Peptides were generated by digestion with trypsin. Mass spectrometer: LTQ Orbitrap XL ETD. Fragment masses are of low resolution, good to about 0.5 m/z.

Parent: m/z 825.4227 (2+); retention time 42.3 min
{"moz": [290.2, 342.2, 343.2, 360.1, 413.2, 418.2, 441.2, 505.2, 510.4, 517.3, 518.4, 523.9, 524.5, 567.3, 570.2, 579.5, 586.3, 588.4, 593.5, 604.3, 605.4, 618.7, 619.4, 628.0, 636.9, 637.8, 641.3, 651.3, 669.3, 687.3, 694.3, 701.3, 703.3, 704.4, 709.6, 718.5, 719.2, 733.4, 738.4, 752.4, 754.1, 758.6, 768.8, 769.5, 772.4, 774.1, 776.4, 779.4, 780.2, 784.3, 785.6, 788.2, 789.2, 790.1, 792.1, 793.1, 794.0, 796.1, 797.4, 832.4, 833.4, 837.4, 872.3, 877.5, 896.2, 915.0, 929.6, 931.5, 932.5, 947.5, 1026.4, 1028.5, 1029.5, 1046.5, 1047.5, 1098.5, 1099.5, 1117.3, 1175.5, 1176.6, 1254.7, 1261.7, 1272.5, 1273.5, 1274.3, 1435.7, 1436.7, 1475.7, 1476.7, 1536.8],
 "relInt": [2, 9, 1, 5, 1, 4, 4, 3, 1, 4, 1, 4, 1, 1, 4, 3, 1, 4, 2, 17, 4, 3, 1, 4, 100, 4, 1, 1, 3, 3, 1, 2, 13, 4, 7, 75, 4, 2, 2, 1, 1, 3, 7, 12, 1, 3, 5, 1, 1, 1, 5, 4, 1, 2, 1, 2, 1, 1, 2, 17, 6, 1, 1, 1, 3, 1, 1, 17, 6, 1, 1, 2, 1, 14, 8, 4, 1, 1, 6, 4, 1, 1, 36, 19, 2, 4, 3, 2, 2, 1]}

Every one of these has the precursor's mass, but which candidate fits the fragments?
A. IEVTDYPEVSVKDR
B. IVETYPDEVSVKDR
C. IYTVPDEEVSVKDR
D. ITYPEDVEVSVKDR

(D)

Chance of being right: 99%
Peak identities: 360.1 b3-H2O, 418.2 y3, 517.3 y4, 518.4 y4 13C, 523.9 y9²⁺, 588.4 y10²⁺, 604.3 y5 or b5, 636.9 y11²⁺, 701.3 b6-H2O, 703.3 y6, 704.4 y6 13C, 718.5 y12²⁺, 719.2 b6, 768.8 y13²⁺, 832.4 y7, 833.4 y7 13C, 931.5 y8, 932.5 y8 13C, 1046.5 y9 or b9, 1175.5 y10, 1176.6 y10 13C, 1272.5 y11, 1273.5 y11 13C, 1435.7 y12, 1436.7 y12 13C, 1475.7 b13